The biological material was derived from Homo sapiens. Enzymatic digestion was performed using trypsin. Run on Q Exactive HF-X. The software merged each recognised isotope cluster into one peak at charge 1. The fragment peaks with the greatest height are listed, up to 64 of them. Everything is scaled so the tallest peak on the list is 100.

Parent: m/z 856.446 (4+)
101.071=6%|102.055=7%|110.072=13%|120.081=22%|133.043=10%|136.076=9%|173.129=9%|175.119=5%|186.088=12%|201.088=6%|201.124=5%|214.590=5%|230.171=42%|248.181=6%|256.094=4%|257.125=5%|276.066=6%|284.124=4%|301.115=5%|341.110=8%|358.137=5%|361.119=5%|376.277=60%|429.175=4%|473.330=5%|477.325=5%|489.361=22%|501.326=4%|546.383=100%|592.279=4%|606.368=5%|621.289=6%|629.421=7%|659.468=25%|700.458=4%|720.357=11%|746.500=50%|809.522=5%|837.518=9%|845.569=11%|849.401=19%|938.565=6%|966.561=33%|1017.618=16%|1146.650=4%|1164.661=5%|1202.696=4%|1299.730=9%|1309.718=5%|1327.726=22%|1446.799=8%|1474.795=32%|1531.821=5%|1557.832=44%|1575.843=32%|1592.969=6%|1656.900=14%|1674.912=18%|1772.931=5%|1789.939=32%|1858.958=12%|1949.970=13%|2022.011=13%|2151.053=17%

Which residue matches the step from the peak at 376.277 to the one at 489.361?
Difference 113.084, in line with leucine or isoleucine (L/I) (residue mass 113.084).

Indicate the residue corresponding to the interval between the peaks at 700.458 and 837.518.
The spacing of 137.060 matches histidine (H), whose residue mass is 137.059.

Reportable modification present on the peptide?
Yes, the peptide is modified: a TMT 6/10/11-plex tag on K4, carbamidomethylation on C15 and a TMT 6/10/11-plex tag on K28.

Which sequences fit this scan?
  TGLK(tmt)AHEPTYFTVDC(cam)AEAGQGDVSIGIK(tmt), probability 99%

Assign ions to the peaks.
y1+ (376.28), y2+ (489.36), y3+ (546.38), y4+ (659.47), y5+ (746.50), y6+ (845.57), y8+ (1017.62), y10+ (1202.70), b4+ (629.42), b5+ (700.46), b6+ (837.52), b7+ (966.56), b9+ (1164.66), b10+ (1327.73), b11+ (1474.80), b12+ (1575.84), b13+ (1674.91), b14+ (1789.94), b15+ (1949.97), b9-H2O+ (1146.65), b10-H2O+ (1309.72), b12-H2O+ (1557.83), b13-H2O+ (1656.90), a6+ (809.52), a7+ (938.57), a10+ (1299.73), a11+ (1446.80), internal TV-CO (173.13), internal GQ (186.09), internal AE (201.09), internal TV (201.12), internal AGQ (257.13), internal DC(cam) (276.07), internal QGD (301.12), internal GQGD (358.14), internal C(cam)AE (361.12), immonium Q (101.07), immonium E (102.06), immonium H (110.07), immonium F (120.08), immonium C(cam) (133.04), immonium Y (136.08), intact tag (230.17)

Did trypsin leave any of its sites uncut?
The number of missed sites is 1: after K4.